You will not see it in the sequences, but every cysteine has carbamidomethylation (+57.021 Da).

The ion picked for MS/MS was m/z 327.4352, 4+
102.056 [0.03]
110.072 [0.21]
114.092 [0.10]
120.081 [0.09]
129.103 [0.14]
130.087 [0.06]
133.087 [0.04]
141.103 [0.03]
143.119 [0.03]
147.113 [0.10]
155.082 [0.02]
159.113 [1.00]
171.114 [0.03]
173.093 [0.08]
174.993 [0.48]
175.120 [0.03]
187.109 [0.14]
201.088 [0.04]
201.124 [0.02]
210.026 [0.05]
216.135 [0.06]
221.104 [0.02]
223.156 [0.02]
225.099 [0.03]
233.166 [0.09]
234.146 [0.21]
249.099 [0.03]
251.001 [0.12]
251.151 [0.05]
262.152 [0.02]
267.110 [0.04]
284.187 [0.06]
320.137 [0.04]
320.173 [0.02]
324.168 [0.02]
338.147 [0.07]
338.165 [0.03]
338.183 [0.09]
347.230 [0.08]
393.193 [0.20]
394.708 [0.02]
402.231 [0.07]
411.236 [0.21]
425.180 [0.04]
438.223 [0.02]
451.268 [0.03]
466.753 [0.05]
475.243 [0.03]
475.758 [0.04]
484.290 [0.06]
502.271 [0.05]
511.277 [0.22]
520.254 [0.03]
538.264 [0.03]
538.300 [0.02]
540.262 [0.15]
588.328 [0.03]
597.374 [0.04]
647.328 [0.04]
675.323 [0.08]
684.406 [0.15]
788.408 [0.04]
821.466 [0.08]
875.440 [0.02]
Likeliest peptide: VSVAEHSLHLSK (confident)
Modified residues: none; Chemical formula: C57H95N17O18; Calculated mass: 1305.7041 Da; Error: +5.8 ppm; Intensity explained: 67%; Cleavages seen: 10 of 11; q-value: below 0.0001; Protein: Peroxiredoxin-4 (PRDX4, Q9BGI2); Location: 70-81; Species: Bos taurus; Measured neutral mass: 1305.712 Da; Residues the ladder does not order: V1-S2
Assignments: 159.113 a2; 511.277 y9²⁺; 110.072 imm(H); 411.236 y7²⁺; 234.146 y2; 684.406 y6; 187.109 b2; 129.103 y1-H2O; 147.113 y1; 338.183 internal HSL; 347.230 y3; 173.093 internal AE-CO; 821.466 y7; 402.231 y7-H2O²⁺; 338.147 internal AEH; 130.087 y1-NH3; 484.290 y4; 216.135 y2-H2O; 466.753 y8-H2O²⁺; 251.151 internal LH; 502.271 y9-H2O²⁺; 201.088 internal AE; 267.110 internal EH; 475.758 y8²⁺; 320.137 internal AEH-H2O; 425.180 internal AEHS; 597.374 y5; 143.119 internal VA-CO; 451.268 internal SLHL; 475.243 internal HSLH; 102.056 imm(E); 249.099 internal EH-H2O; 171.114 internal VA; 225.099 internal HS; 320.173 internal HSL-H2O; 201.124 internal SL; 223.156 internal LH-CO

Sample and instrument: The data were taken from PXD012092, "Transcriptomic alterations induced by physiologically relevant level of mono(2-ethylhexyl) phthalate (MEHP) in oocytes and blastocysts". The sample under study is from Bos taurus. Recorded for this sample: material: in vitro matured oocytes (pool of 200). Digestion enzyme: trypsin. Spectra from Q Exactive.